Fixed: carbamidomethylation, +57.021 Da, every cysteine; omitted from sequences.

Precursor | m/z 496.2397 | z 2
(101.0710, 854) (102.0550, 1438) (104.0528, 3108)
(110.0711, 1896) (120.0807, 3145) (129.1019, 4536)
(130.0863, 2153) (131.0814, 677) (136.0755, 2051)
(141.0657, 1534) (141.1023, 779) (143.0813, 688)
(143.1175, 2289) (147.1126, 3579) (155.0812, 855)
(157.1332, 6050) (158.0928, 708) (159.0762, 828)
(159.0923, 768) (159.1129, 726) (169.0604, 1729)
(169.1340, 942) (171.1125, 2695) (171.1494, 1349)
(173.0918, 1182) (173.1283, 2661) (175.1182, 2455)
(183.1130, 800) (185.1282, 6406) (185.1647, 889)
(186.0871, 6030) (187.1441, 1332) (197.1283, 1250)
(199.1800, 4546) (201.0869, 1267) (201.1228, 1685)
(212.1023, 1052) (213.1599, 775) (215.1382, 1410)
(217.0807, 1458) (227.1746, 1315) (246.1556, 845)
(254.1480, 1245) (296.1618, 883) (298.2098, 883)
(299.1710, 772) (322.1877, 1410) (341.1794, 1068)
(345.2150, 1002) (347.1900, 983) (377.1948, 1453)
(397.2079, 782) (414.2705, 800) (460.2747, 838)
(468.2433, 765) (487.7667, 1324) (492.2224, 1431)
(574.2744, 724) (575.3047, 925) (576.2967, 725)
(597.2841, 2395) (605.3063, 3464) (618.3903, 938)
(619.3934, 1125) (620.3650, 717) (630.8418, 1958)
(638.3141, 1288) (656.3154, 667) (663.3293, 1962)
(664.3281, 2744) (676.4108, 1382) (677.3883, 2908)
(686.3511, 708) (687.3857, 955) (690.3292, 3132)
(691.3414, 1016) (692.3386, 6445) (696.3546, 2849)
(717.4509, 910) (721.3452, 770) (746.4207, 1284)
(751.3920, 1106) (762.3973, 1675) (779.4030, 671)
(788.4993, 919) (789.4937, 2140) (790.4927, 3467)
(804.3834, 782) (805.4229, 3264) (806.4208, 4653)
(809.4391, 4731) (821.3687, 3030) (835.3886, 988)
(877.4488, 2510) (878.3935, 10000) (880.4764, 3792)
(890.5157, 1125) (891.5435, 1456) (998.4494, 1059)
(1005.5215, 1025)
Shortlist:
1. LGMDDLAEK (99%)
Modified residues: none
Elemental formula: C41H70N10O16S
Theoretical neutral mass: 990.4692 Da
Precursor error: -4.4 ppm
Intensity explained: 21%
Backbone bonds with an ion: 7 of 8
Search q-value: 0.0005
Precursor neutral mass: 990.465 Da
Peak labels: imm E at 102.0550 | imm M at 104.0528 | y1-H2O at 129.1019 | y1-NH3 at 130.0863 | a2 at 143.1175 | y1 at 147.1126 | b2 at 171.1125 | y3 at 347.1900 | y4 at 460.2747 | y5 at 575.3047 | y6 at 690.3292 | y7 at 821.3687 | y8 at 878.3935
Probably mixed in: ANLSLDAMR/2 at m/z 495.75, with y1 at 175.1182 | b2 at 186.0871 | b3 at 299.1710 | y3 at 377.1948 | y4 at 492.2224 | y5 at 605.3063 | y6 at 692.3386 | y7 at 805.4229

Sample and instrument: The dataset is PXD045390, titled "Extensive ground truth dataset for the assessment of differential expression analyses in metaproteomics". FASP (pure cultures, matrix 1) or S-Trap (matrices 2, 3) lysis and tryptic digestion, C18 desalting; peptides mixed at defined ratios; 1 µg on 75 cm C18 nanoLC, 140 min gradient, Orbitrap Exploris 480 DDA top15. Digest: trypsin. Recorded with HCD fragmentation (instrument: Orbitrap Exploris 480).